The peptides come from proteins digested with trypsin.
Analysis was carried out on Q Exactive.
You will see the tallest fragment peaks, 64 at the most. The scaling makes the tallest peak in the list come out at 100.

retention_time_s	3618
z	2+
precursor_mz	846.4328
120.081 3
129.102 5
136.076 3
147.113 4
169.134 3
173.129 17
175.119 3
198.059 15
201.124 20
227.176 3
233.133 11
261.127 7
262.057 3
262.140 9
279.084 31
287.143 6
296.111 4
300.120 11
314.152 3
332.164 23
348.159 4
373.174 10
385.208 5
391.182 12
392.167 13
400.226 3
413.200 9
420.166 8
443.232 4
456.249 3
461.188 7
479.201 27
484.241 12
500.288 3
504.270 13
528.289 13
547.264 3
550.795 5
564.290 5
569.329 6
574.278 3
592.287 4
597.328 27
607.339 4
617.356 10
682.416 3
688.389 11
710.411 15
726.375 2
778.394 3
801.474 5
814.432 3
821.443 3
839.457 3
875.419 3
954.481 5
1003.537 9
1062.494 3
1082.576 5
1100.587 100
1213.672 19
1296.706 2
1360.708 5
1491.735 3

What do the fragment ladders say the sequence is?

For precursor m/z 846.4328 and charge 2+: neutral mass 1690.851 Da.

y ions: C-terminus first, starting mass water plus a proton (19.018):
y1 147.113: +128.095 = K
y2 262.140: +115.027 = D
y3 391.182: +129.042 = E
y4 504.270: +113.088 = L/I
y5 617.356: +113.086 = L/I
y6 688.389: +71.033 = A
y7 801.474: +113.085 = L/I
y9 1003.537: +202.063 = a gap that fits A + M, or D + S (order open)
y10 1100.587: +97.050 = P
y11 1213.672: +113.085 = L/I
y12 1360.708: +147.036 = M(+15.99)
y13 1491.735: +131.027 = M
From: last y ion; to: whole peptide (MH+); difference: 200.12 = a gap that fits L/I + S, or T + V (order open)

b fragments, read from the N-terminus, starting with one proton (1.007):
b2 201.124: +200.117 = a gap that fits L/I + S, or T + V (order open)
b3 332.164: +131.040 = M
b4 479.201: +147.037 = M(+15.99)
b5 592.287: +113.086 = L/I

Together the steps give <200.117>MM(ox)LP<202.063>LALLEDK, with each open stretch written as its mass. I and L are not distinguished.

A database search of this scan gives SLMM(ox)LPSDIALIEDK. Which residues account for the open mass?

Gap 200.117 -> SL (200.116)
Gap 202.063 -> SD (202.059)
The peptide's calculated mass is 1690.852 Da.

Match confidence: high
Marked peaks: [(1100.587, "y10"), (279.084, "int. MM(ox)"), (479.201, "b4"), (597.328, "int. PSDIAL"), (332.164, "b3"), (201.124, "b2"), (1213.672, "y11"), (173.129, "a2"), (504.270, "y4"), (392.167, "int. LMM(ox)"), (528.289, "b5-CH4SO"), (484.241, "int. PSDIA"), (391.182, "y3"), (233.133, "int. M(ox)L-CO"), (300.120, "int. PSD"), (688.389, "y6"), (617.356, "y5"), (373.174, "y3-H2O"), (1003.537, "y9"), (262.140, "y2"), (261.127, "int. M(ox)L"), (461.188, "b4-H2O"), (1360.708, "y12"), (564.290, "a5"), (129.102, "y1-H2O"), (801.474, "y7"), (1082.576, "y10-H2O"), (550.795, "y10++"), (592.287, "b5"), (147.113, "y1"), (607.339, "y11++"), (814.432, "precursor-CH4SO++"), (574.278, "b5-H2O"), (314.152, "b3-H2O"), (227.176, "int. LI"), (1491.735, "y13"), (1296.706, "y12-CH4SO")]